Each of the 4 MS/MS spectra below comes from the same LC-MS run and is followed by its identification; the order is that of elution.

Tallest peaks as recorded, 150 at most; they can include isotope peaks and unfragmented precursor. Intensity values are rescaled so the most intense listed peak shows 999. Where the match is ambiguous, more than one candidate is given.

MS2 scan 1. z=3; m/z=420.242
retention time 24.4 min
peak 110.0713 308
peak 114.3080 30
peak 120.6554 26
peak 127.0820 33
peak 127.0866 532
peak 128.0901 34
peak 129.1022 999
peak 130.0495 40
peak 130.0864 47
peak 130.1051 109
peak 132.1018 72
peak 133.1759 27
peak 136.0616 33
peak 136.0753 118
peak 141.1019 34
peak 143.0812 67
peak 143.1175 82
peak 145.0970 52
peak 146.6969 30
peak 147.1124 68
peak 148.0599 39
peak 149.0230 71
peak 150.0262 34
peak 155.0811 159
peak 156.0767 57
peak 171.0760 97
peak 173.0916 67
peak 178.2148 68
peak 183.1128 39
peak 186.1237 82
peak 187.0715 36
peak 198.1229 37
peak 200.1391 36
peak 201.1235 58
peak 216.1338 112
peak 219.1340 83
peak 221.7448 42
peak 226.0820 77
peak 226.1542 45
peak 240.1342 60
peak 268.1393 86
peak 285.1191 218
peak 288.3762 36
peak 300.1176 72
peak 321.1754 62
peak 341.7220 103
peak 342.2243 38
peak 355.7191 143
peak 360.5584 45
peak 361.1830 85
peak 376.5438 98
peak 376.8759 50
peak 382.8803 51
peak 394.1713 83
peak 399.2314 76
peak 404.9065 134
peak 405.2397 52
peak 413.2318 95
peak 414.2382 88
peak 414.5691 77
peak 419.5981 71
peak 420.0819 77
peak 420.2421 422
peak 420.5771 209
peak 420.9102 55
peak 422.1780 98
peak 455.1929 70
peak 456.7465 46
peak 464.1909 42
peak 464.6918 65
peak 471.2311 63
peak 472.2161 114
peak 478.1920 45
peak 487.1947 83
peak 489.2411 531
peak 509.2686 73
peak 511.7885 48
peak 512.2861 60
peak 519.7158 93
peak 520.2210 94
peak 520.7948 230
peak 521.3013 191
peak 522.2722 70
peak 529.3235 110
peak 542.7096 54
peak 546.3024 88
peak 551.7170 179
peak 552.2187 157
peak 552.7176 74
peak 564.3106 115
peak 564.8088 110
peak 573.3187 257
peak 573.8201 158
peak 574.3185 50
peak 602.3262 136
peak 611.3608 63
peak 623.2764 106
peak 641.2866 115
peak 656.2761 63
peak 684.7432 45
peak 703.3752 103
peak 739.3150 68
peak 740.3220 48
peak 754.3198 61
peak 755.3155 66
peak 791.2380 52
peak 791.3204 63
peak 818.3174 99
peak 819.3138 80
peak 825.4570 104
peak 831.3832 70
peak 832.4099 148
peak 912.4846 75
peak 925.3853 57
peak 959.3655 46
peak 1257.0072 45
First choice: (pyro)-QKSRKVDSKSL - highly likely, 90%
Intensity explained: 21%; Bond coverage: 7 of 10
Labelled peaks: y1 = 132.1018 | b3-H2O++ = 155.0811 | y2-H2O = 201.1235 | y2 = 219.1340 | b2 = 240.1342 | b6++ = 355.7191 | b7++ = 413.2318 | prec+++ = 420.2421 | prec+++ M+1 = 420.5771 | prec+++ M+2 = 420.9102 | b8++ = 456.7465 | b9-H2O++ = 511.7885 | b9-NH3++ = 512.2861 | b9++ = 520.7948 | b9++ M+1 = 521.3013 | b10++ = 564.3106 | b10++ M+1 = 564.8088 | b5 = 611.3608 | b7 = 825.4570 | b8 = 912.4846

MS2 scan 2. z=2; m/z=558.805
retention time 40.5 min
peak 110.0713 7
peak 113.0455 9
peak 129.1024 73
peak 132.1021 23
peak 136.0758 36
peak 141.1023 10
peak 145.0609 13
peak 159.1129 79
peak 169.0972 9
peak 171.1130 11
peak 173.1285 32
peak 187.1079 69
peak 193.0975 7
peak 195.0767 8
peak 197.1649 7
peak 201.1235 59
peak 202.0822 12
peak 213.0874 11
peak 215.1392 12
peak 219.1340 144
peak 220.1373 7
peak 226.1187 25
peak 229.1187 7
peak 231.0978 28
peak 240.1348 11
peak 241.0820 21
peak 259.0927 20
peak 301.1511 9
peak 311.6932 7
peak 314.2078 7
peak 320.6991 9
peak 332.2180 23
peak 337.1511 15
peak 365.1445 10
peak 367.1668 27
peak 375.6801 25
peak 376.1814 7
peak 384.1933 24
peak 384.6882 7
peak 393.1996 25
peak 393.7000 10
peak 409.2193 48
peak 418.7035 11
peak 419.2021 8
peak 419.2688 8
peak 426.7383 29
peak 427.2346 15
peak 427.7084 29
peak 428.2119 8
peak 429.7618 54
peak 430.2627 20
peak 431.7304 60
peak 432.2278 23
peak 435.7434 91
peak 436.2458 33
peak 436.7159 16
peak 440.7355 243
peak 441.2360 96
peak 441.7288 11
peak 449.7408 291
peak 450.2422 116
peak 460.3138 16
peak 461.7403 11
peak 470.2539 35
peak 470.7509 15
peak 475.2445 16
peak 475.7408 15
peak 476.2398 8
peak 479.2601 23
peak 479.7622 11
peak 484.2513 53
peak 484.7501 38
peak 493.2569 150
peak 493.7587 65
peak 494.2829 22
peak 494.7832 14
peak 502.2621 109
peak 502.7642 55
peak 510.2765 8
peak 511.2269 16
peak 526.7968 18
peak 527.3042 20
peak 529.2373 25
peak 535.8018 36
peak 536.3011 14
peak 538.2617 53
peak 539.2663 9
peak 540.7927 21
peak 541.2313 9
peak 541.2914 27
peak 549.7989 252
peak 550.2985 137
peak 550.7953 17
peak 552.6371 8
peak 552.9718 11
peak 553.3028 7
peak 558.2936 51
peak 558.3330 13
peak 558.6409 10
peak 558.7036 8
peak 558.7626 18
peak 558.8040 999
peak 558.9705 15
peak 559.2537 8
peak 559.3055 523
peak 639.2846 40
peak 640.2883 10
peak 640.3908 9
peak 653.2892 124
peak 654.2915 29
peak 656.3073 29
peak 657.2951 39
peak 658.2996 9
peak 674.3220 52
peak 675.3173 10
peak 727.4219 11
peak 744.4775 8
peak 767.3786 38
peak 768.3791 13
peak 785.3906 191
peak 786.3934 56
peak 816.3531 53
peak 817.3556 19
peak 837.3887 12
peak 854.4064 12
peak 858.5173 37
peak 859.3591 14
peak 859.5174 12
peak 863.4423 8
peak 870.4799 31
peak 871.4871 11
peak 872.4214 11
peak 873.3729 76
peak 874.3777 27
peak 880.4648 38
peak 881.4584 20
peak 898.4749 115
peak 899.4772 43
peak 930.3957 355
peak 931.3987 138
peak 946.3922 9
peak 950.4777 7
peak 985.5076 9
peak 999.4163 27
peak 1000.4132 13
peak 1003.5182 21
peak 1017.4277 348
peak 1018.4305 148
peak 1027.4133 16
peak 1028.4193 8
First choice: EENRQKLSL - almost certain, 99%
Intensity explained: 57%; Bond coverage: 8 of 8
Labelled peaks: y1 = 132.1021 | y2-H2O = 201.1235 | y2 = 219.1340 | y2 M+1 = 220.1373 | a2 = 231.0978 | b2-H2O = 241.0820 | b2 = 259.0927 | y3-H2O = 314.2078 | y3 = 332.2180 | b6-H2O++ = 384.1933 | b6-NH3++ = 384.6882 | b6++ = 393.1996 | b6++ M+1 = 393.7000 | y7++ = 429.7618 | y7++ M+1 = 430.2627 | b7-H2O++ = 440.7355 | b7-H2O++ M+1 = 441.2360 | b7++ = 449.7408 | b7++ M+1 = 450.2422 | y4 = 460.3138 | b8-H2O++ = 484.2513 | b8-H2O++ M+1 = 484.7501 | b8++ = 493.2569 | b8++ M+1 = 493.7587 | y8++ = 494.2829 | y8++ M+1 = 494.7832 | b4-H2O = 511.2269 | int NRQK = 527.3042 | b4 = 529.2373 | prec-H2O++ = 549.7989 | prec-H2O++ M+1 = 550.2985 | prec-H2O++ M+2 = 550.7953 | prec++ = 558.8040 | prec++ M+1 = 559.3055 | b5-H2O = 639.2846 | b5-H2O M+1 = 640.2883 | b5 = 657.2951 | b5 M+1 = 658.2996 | y6 = 744.4775 | b6-H2O = 767.3786 | b6-H2O M+1 = 768.3791 | b6 = 785.3906 | b6 M+1 = 786.3934 | y7 = 858.5173 | y7 M+1 = 859.5174 | a7 = 870.4799 | a7 M+1 = 871.4871 | b7-H2O = 880.4648 | b7 = 898.4749 | b7 M+1 = 899.4772 | b8 = 985.5076

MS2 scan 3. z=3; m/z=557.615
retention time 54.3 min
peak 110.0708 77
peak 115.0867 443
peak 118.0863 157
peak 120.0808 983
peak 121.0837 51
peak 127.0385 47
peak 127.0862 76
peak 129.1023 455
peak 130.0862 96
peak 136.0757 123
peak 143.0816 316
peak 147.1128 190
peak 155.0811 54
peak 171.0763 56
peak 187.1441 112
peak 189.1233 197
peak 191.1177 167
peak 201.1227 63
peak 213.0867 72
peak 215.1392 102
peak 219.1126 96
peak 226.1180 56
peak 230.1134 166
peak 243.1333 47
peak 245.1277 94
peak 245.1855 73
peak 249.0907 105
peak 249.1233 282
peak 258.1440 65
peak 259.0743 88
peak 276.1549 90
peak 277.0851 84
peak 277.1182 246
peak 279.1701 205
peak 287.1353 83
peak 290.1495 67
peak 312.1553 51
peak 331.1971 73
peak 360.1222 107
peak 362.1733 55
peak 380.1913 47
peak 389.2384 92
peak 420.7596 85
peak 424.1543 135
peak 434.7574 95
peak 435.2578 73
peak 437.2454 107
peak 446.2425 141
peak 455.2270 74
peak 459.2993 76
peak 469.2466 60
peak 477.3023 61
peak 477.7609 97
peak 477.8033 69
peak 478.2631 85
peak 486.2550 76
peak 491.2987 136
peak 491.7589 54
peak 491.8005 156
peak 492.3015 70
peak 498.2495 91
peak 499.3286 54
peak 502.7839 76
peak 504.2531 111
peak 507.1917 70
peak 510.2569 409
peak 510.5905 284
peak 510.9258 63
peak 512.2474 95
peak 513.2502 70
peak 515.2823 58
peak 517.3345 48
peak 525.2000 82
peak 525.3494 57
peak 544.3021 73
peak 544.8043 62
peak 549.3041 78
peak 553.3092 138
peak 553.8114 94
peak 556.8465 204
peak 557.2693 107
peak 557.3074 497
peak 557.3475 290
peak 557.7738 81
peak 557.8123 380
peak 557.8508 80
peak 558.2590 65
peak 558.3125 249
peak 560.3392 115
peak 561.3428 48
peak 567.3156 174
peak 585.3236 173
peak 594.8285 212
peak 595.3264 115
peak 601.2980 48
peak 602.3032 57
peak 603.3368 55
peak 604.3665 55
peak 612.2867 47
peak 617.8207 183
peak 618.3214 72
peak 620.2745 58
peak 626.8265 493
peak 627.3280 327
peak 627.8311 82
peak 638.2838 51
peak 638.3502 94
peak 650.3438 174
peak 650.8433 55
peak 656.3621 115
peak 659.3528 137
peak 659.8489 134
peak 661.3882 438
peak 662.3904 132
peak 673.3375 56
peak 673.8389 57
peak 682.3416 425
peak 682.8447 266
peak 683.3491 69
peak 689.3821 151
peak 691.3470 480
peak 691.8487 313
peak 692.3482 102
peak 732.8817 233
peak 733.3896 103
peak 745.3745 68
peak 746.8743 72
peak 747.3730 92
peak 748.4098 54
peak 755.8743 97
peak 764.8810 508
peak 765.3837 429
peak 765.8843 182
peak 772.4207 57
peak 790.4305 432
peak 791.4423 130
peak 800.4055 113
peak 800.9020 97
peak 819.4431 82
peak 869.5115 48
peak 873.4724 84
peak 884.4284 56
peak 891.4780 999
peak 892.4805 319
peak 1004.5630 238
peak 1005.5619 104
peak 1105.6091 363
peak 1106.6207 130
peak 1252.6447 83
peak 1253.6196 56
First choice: AAFEM(ox)TLTEGSKLEK - almost certain, 99%
Intensity explained: 65%; Bond coverage: 14 of 14
Labelled peaks: a2 = 115.0867 | F immonium = 120.0808 | F immonium M+1 = 121.0837 | y1-H2O = 129.1023 | y1-NH3 = 130.0862 | b2 = 143.0816 | y1 = 147.1128 | int TL-CO = 187.1441 | int AF-CO = 191.1177 | int TL = 215.1392 | int AF = 219.1126 | int LE = 243.1333 | int M(ox)T = 249.0907 | int FE-CO = 249.1233 | y2-H2O = 258.1440 | int EM(ox)-H2O = 259.0743 | y2 = 276.1549 | int EM(ox) = 277.0851 | int FE = 277.1182 | b3 = 290.1495 | y6++ = 331.1971 | int M(ox)TL = 362.1733 | y3 = 389.2384 | int FEM(ox) = 424.1543 | y8++ = 446.2425 | y4-H2O = 499.3286 | y9++ = 502.7839 | y13+++ = 510.2569 | y13+++ M+1 = 510.5905 | y13+++ M+2 = 510.9258 | y4 = 517.3345 | int FEM(ox)T = 525.2000 | y10-H2O++ = 544.3021 | y10-H2O++ M+1 = 544.8043 | y10++ = 553.3092 | y10++ M+1 = 553.8114 | y11-CH4SO++ = 594.8285 | y11-CH4SO++ M+1 = 595.3264 | y5 = 604.3665 | y11-H2O++ = 617.8207 | y11-H2O++ M+1 = 618.3214 | y11++ = 626.8265 | y11++ M+1 = 627.3280 | y11++ M+2 = 627.8311 | y12-CH4SO++ = 659.3528 | y12-CH4SO++ M+1 = 659.8489 | y6 = 661.3882 | y6 M+1 = 662.3904 | y12-H2O++ = 682.3416 | y12-H2O++ M+1 = 682.8447 | y12-H2O++ M+2 = 683.3491 | y12++ = 691.3470 | y12++ M+1 = 691.8487 | y12++ M+2 = 692.3482 | y13-CH4SO++ = 732.8817 | y13-CH4SO++ M+1 = 733.3896 | y13-H2O++ = 755.8743 | y13++ = 764.8810 | y13++ M+1 = 765.3837 | y13++ M+2 = 765.8843 | y7-H2O = 772.4207 | y7 = 790.4305 | y14++ = 800.4055 | y14++ M+1 = 800.9020 | y8-H2O = 873.4724 | y8 = 891.4780 | y8 M+1 = 892.4805 | y9 = 1004.5630 | y9 M+1 = 1005.5619 | y10 = 1105.6091 | y10 M+1 = 1106.6207 | y11 = 1252.6447

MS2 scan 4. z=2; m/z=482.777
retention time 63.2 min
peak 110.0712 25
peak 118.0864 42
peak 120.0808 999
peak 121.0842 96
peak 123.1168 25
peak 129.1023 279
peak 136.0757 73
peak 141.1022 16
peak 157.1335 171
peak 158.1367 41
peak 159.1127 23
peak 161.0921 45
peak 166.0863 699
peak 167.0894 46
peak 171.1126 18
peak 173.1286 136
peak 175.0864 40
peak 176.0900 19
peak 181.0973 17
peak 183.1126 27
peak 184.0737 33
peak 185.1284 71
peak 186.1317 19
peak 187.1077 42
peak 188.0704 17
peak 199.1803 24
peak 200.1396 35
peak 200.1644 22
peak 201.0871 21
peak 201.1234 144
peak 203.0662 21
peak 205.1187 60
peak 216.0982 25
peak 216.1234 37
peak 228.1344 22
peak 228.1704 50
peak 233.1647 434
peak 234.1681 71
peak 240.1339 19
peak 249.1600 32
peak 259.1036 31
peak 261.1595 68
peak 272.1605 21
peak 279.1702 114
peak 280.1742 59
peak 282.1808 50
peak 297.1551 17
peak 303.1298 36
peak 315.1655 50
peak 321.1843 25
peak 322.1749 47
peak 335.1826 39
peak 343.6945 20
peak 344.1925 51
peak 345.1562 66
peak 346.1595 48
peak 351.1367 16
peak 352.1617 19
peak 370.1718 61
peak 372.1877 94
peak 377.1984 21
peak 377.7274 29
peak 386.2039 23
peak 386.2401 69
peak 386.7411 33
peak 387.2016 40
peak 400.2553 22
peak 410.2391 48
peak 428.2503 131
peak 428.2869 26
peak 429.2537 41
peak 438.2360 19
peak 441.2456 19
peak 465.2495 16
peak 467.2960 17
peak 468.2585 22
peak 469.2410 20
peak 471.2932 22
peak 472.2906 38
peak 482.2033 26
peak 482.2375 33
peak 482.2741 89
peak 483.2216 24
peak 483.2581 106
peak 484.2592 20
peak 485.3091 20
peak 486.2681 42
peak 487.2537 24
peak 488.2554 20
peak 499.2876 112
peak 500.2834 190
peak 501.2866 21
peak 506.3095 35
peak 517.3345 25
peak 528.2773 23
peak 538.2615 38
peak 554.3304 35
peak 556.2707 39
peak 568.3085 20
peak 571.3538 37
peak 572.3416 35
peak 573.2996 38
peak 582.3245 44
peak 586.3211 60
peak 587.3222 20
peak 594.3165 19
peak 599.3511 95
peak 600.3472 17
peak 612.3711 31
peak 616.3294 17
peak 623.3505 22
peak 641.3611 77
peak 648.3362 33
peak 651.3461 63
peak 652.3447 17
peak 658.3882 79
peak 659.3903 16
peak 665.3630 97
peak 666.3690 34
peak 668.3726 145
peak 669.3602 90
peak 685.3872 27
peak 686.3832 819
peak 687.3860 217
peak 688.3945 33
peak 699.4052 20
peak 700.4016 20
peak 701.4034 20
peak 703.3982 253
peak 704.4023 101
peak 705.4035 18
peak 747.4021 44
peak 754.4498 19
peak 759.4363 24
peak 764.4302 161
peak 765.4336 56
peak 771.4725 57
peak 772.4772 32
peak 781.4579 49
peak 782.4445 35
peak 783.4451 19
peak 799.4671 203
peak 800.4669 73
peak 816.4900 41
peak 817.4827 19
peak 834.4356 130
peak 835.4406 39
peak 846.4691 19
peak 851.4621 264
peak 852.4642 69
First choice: ISVKGSNLF - almost certain, 99%
Intensity explained: 54%; Bond coverage: 8 of 8
Labelled peaks: F immonium = 120.0808 | F immonium M+1 = 121.0842 | int SV-CO = 159.1127 | y1 = 166.0863 | y1 M+1 = 167.0894 | a2 = 173.1286 | b2-H2O = 183.1126 | int SV = 187.1077 | int NL-CO = 200.1396 | b2 = 201.1234 | int NL = 228.1344 | int VK = 228.1704 | int GSN = 259.1036 | y2 = 279.1702 | b3-H2O = 282.1808 | int SNL-H2O = 297.1551 | int SNL = 315.1655 | b7-NH3++ = 335.1826 | b7++ = 343.6945 | int GSNL = 372.1877 | int KGSN = 387.2016 | b4 = 428.2869 | b5-H2O = 467.2960 | b5 = 485.3091 | b6-H2O = 554.3304 | b6 = 572.3416 | y6-NH3 = 648.3362 | a7 = 658.3882 | a7 M+1 = 659.3903 | y6 = 665.3630 | y6 M+1 = 666.3690 | b7-H2O = 668.3726 | b7-NH3 = 669.3602 | b7 = 686.3832 | b7 M+1 = 687.3860 | b7 M+2 = 688.3945 | y7-NH3 = 747.4021 | y7 = 764.4302 | y7 M+1 = 765.4336 | a8 = 771.4725 | a8 M+1 = 772.4772 | b8-H2O = 781.4579 | b8-NH3 = 782.4445 | b8-NH3 M+1 = 783.4451 | b8 = 799.4671 | b8 M+1 = 800.4669 | y8-NH3 = 834.4356 | y8-NH3 M+1 = 835.4406 | y8 = 851.4621 | y8 M+1 = 852.4642
Probably co-isolated: FLGEKIASV (2+), giving y1 = 118.0864 | y2 = 205.1187 | b2 = 261.1595 | y5 = 517.3345 | y7 = 703.3982 | b7 = 759.4363 | b8 = 846.4691

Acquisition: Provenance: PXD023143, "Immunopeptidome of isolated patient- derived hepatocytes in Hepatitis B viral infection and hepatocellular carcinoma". Sample origin: Homo sapiens. Experimental condition: extract: HLA-I bound peptides (immunoprecipitation). There was no protease digestion in this experiment. Instrument: Orbitrap Fusion Lumos; fragmentation: HCD.